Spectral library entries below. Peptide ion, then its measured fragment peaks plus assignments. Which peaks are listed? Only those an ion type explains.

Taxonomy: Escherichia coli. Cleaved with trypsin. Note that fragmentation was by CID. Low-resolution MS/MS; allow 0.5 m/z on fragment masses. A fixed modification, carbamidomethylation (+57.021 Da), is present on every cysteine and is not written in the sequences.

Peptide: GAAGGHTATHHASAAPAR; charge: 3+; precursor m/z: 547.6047
(390.84;566) = y8²⁺;
(414.22;99) = y4;
(443.45;131) = y13³⁺;
(451.16;104) = b6;
(481.45;339) = y15³⁺;
(485.52;345) = y5;
(499.92;651) = b11²⁺;
(505.14;901) = y16³⁺;
(509.73;104) = y10²⁺;
(535.43;768) = b12²⁺;
(541.80;1000) = prec-H2O³⁺;
(569.83;112) = b13-H2O²⁺;
(572.29;774) = y6;
(573.26;220) = y6 M+1;
(578.93;138) = b13²⁺;
(596.02;421) = y12²⁺;
(643.39;767) = y7;
(644.34;238) = y7 M+1;
(649.92;116) = b15²⁺;
(664.52;215) = y13²⁺;
(693.09;192) = y14²⁺;
(721.56;378) = y15²⁺;
(757.03;292) = y16²⁺;
(780.39;98) = y8;
(843.42;134) = b10-H2O;
(861.41;392) = b10;
(862.41;166) = b10 M+1
Reliability: near certain, 99%